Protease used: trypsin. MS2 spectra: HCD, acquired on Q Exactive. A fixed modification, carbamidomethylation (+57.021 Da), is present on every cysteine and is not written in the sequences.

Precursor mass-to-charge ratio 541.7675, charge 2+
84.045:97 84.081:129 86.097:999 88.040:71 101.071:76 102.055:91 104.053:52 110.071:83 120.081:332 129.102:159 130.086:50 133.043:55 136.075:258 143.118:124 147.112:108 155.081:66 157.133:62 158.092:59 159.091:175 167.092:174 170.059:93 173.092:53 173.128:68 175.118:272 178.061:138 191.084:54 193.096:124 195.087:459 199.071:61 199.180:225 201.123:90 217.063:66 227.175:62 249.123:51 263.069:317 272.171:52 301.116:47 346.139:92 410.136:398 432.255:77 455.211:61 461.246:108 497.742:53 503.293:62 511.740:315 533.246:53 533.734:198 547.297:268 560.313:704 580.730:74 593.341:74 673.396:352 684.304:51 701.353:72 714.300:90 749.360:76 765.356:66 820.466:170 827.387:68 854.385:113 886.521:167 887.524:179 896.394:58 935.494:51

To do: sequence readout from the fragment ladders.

At charge 2+, a precursor m/z of 541.7675 gives a neutral mass of 1081.520 Da.

y series, C-terminal residue first, counted from water plus a proton (19.018):
y1 175.118: +156.100 = R
y ion 432.255: +257.137 = a gap consistent with E + K, or R + T
y ion 503.293: +71.038 = A
y ion 560.313: +57.020 = G
y ion 673.396: +113.083 = L/I
y ion 820.466: +147.070 = F
y ion 935.494: +115.028 = D
Intact peptide (MH+) less the final y ion: 147.03 = M(+15.99)

Beginning at a proton (1.007), read the b ions from the N-terminus:
b2 263.069: +262.062 = a gap consistent with D + M(+15.99), or M + M
b3 410.136: +147.067 = F

Result: M(+15.99)DFLGA{257.137}R, incomplete where a mass is shown. L = Leu or Ile.

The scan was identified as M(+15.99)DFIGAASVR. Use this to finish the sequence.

257.137: ASV, 257.138 by calculation
Total: 1081.523 Da calculated, 1081.520 Da from the precursor.

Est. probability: 0.99
Annotation:
86.10 → immonium L/I
560.31 → y6
410.14 → b3
673.40 → y7
120.08 → immonium F
263.07 → b2
175.12 → y1
820.47 → y8
346.14 → b3-CH4SO
432.26 → y4
88.04 → immonium D
503.29 → y5
199.07 → b2-CH4SO
158.09 → y1-NH3
104.05 → immonium M
935.49 → y9